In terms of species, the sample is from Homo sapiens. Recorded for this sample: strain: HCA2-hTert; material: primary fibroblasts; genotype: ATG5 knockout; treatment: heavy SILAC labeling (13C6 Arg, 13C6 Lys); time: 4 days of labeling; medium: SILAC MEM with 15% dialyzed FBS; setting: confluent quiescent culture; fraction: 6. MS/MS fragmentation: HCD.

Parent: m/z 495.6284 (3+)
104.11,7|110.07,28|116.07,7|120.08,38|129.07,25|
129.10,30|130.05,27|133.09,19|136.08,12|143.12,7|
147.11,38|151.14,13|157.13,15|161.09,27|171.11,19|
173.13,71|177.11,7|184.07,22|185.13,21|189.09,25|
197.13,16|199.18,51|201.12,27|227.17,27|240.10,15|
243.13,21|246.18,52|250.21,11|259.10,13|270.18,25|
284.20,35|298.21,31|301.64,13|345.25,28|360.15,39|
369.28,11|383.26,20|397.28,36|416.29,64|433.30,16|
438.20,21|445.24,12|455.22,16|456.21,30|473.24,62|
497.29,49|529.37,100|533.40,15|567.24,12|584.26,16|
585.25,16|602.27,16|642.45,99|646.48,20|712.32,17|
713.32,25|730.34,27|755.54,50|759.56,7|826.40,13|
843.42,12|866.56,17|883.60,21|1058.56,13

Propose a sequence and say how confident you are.
* TSGNLEQLLLAVVK (prob. 99%)

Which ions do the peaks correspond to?
129.10: y1-H2O | 143.12: int. AV-CO | 147.11: y1 | 157.13: int. LA-CO | 161.09: a2 | 171.11: int. AV | 173.13: y3^2 | 185.13: int. LA | 189.09: b2 | 199.18: int. LL-CO | 227.17: int. LL | 243.13: int. LE | 246.18: y2 | 259.10: int. SGN | 270.18: int. AVV | 284.20: int. LAV | 298.21: int. LLA | 345.25: y3 | 360.15: b4 | 383.26: int. LAVV | 397.28: int. LLAV | 416.29: y4 | 445.24: a5 | 455.22: b5-H2O | 456.21: b5-NH3 | 473.24: b5 | 529.37: y5 | 584.26: b6-H2O | 585.25: b6-NH3 | 602.27: b6 | 642.45: y6 | 712.32: b7-H2O | 730.34: b7 | 755.54: y7 | 826.40: b8-NH3 | 843.42: b8 | 866.56: y8-NH3 | 883.60: y8

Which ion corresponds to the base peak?
The ion at m/z 529.37 is y5, corresponding to the last 5 residues (LAVVK), charge 1+.

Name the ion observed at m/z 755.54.
The peak at m/z 755.54 is y7: the last 7 residues (LLLAVVK), charge 1+.